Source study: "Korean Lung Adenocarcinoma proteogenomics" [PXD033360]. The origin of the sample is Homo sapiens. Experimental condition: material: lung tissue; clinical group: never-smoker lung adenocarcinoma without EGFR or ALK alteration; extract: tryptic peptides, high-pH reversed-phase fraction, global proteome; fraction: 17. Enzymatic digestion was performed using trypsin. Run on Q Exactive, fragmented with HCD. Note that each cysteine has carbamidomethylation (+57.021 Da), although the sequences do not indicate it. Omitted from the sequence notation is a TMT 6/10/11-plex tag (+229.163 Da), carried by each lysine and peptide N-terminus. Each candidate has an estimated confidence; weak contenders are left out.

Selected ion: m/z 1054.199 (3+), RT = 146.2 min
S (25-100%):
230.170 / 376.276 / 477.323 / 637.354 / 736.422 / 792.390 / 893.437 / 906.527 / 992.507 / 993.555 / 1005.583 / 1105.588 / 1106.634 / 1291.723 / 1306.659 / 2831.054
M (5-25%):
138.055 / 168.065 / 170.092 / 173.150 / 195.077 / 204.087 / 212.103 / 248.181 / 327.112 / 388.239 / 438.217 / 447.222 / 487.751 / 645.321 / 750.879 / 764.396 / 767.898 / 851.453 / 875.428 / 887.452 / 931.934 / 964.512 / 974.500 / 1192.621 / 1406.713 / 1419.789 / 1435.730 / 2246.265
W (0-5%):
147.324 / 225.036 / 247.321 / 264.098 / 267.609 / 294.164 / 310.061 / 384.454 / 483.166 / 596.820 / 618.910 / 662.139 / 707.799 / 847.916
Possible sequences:
  TGPCFTVISNQM(ox)CQGQLSGIVCTK, 0.90
Modified residues: oxidation on M12; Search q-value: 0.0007; Species: Homo sapiens
Fragment annotation: 230.170 [intact tag]; 376.276 [y1]; 388.239 [b2]; 477.323 [y2]; 637.354 [y3]; 645.321 [b4]; 736.422 [y4]; 764.396 [a5]; 792.390 [b5]; 875.428 [b6-H2O]; 893.437 [b6]; 906.527 [y6]; 964.512 [a7]; 974.500 [b7-H2O]; 992.507 [b7]; 993.555 [y7]; 1105.588 [b8]; 1106.634 [y8]; 1192.621 [b9]; 1291.723 [y10]; 1306.659 [b10]; 1419.789 [y11]